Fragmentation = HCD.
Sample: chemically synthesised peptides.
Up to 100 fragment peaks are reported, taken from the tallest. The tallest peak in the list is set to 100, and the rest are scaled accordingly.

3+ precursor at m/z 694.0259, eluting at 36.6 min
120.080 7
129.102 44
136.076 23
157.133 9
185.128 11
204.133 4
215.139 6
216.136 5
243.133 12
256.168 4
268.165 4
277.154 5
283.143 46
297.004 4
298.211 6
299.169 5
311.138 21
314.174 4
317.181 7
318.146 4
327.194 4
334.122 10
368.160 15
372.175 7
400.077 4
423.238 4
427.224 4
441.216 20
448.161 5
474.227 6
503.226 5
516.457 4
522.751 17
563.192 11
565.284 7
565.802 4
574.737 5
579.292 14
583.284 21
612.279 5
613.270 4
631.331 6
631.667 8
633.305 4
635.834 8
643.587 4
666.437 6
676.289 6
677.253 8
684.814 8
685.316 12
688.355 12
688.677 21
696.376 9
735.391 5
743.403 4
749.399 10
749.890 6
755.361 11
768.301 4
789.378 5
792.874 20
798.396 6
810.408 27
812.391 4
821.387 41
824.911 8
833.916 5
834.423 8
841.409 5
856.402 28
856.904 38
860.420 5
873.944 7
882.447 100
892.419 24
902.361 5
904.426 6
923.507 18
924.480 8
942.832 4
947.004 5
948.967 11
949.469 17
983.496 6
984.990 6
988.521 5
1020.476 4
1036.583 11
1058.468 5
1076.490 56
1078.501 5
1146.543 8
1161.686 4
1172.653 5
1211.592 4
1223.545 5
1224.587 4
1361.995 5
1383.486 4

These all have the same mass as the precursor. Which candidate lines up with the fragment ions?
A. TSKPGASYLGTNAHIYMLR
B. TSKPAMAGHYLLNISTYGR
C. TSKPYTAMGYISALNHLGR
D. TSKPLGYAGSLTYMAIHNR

Best fit: B
Per candidate, the matched b and y ions number 4 for A, 14 for B, 3 for C and 3 for D.

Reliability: confident
Interpreted peaks: 583.284 is y5, 696.376 is y6, 810.408 is y7, 923.507 is y8, 1036.583 is y9, 798.396 is y14++, 833.916 is y15++, 882.447 is y16++, 631.331 is y17+++, 317.181 is b3, 441.216 is b9++, 522.751 is b10++, 579.292 is b11++, 635.834 is b12++, 749.399 is b14++, 565.284 is y5-H2O, 283.143 is y5-H2O++, 824.911 is y15-H2O++, 873.944 is y16-NH3++, 299.169 is b3-H2O, 834.423 is b16-H2O++, 688.355 is precursor-NH3+++, 136.076 is imm(Y), 631.667 is y17+++ M+1